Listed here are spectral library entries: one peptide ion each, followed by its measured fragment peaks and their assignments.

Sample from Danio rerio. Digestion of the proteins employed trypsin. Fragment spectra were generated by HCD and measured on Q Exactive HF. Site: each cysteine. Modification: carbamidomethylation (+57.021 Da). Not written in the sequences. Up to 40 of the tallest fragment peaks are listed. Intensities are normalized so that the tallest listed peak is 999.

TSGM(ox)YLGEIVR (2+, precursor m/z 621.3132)
110.072;506
120.082;384
129.102;490
130.087;172
136.076;999 imm(Y)
141.066;100
141.102;101
143.118;144
144.066;141
147.114;337
157.098;214
159.077;115
161.093;189 a2+
173.129;131
175.087;109
175.119;340 y1+
183.150;117
189.087;255 b2+
199.071;135
201.123;163
205.065;132
213.600;445
217.082;142
228.133;101
260.198;102
393.146;116 b4+
494.305;106
545.268;170
573.338;564 y5+
612.320;99
677.345;172
684.367;226
686.423;398 y6+
832.431;101
843.418;120
849.484;451 y7+
896.439;106
970.433;108
989.537;150 y9-CH4SO+
1053.540;214 y9+
Certainty: 99%

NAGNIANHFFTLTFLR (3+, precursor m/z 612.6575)
110.072;403 imm(H)
113.072;137
120.081;627 imm(F)
129.103;530
136.076;181
141.066;366
158.093;999 a2+
159.093;140
172.072;173 internal GN
175.120;412 y1+
183.150;224
186.088;550 b2+
199.180;231
243.110;145 b3+
285.158;141 internal GNI
374.216;409
445.254;778
526.305;185
536.324;288 y4+
558.337;816
591.325;201 y9++
648.351;138 y10++
649.406;198 y5+
671.424;430
683.877;221
740.405;159 y12++
750.452;464 y6+
817.428;195 y14-NH3++
825.943;463 y14++
841.527;423
842.532;487
866.452;271
866.951;408
897.523;739 y7+
1044.592;589 y8+
1051.607;199
1164.691;148
1181.650;203 y9+
1295.675;136
1366.727;142 y11+
Certainty: 99%